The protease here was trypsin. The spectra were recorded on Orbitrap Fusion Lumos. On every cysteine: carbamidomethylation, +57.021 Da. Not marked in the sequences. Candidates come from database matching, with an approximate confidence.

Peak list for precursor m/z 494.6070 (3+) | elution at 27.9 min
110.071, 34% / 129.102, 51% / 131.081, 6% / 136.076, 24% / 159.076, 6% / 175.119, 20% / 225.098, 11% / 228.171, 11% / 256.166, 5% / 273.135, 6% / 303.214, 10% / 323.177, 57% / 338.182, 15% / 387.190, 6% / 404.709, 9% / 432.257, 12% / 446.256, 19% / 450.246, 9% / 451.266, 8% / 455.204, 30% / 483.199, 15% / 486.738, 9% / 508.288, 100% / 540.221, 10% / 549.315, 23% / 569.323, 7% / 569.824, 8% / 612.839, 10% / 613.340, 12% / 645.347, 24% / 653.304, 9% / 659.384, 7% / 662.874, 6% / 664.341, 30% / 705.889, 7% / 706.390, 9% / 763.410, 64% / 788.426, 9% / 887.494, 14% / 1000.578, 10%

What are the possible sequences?
ASVSHLVENIEKR
Probability correct: 99%
Close rivals: none found

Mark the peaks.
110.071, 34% imm H / 129.102, 51% ? / 131.081, 6% a2 / 136.076, 24% ? / 159.076, 6% b2 / 175.119, 20% y1 / 225.098, 11% ? / 228.171, 11% ? / 256.166, 5% ? / 273.135, 6% ? / 303.214, 10% y2 / 323.177, 57% ? / 338.182, 15% SHL internal / 387.190, 6% ? / 404.709, 9% ? / 432.257, 12% y3 / 446.256, 19% ? / 450.246, 9% ? / 451.266, 8% ? / 455.204, 30% ? / 483.199, 15% ? / 486.738, 9% ? / 508.288, 100% ? / 540.221, 10% ? / 549.315, 23% ? / 569.323, 7% y9^2 / 569.824, 8% y9^2 isotope / 612.839, 10% y10^2 / 613.340, 12% y10^2 isotope / 645.347, 24% b12-18^2 / 653.304, 9% ? / 659.384, 7% y5 / 662.874, 6% ? / 664.341, 30% ? / 705.889, 7% y12^2 / 706.390, 9% y12^2 isotope / 763.410, 64% ? / 788.426, 9% y6 / 887.494, 14% y7 / 1000.578, 10% y8

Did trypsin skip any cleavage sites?
1, on the C-terminal side of K12.